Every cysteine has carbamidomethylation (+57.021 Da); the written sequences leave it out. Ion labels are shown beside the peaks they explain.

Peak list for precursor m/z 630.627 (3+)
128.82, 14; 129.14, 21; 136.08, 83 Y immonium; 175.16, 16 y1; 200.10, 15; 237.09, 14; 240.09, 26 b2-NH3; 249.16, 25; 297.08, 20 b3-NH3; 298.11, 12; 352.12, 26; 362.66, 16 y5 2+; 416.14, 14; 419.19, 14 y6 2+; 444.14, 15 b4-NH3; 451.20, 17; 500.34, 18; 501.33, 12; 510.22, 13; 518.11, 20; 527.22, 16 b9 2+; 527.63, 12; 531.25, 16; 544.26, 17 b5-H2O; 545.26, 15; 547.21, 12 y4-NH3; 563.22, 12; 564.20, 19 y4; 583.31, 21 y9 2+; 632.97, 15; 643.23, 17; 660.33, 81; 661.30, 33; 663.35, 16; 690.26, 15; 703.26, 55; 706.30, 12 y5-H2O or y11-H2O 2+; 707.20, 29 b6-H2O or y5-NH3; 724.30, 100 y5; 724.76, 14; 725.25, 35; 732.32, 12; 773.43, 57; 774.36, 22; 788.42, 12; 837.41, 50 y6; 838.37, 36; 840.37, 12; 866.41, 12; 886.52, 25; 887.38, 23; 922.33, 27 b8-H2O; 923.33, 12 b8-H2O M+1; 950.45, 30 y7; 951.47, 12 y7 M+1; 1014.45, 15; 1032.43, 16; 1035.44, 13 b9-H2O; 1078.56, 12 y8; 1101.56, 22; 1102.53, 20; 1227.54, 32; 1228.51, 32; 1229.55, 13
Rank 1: QQGM[Oxidation]TYSQLICNM[Oxidation]KR (confidence 0.99)
Molecular formula: C76H128N24O26S3
From protein: Large ribosomal subunit protein bL20 (rplT, Q114D6)
Residues: 71-85
Organism: Trichodesmium erythraeum
Observed mass: 1888.859 Da

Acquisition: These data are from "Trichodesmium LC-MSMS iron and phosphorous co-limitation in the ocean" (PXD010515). organism=Trichodesmium erythraeum IMS101. The sample: strain: IMS101. Digest: trypsin. Measurements were performed with Orbitrap Fusion as the instrument. MS2 resolution: low (0.5 m/z tolerance).